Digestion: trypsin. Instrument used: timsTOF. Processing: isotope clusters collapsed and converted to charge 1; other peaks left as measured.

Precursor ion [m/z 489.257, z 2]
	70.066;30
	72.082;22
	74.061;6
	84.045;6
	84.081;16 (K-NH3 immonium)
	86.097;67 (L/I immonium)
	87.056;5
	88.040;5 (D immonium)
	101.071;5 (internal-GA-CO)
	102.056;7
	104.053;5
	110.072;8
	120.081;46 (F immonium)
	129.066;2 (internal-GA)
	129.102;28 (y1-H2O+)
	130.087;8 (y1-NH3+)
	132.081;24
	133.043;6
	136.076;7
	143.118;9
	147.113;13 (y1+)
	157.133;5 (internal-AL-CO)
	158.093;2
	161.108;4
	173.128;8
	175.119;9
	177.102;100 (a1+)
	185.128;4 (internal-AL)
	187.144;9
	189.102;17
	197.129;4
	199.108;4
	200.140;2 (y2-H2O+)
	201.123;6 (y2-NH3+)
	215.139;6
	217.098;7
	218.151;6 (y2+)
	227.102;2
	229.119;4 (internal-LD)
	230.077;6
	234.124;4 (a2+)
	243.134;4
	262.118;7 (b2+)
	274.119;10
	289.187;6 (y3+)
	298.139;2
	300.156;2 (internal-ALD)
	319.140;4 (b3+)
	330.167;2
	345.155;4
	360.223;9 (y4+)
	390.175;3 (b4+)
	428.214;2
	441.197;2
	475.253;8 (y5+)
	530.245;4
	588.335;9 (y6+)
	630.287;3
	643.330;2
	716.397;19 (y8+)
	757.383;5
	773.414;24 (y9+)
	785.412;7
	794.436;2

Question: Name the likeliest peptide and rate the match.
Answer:
- (cam)-FGGALDAAAK | highly likely, 85%

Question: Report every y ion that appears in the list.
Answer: y1, y2, y3, y4, y5, y6, y8 and y9.

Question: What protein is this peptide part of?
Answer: ATP-citrate synthase (Acly, Q91V92), residues 925 to 934.

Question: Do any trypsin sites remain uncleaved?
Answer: Missed cleavages: none.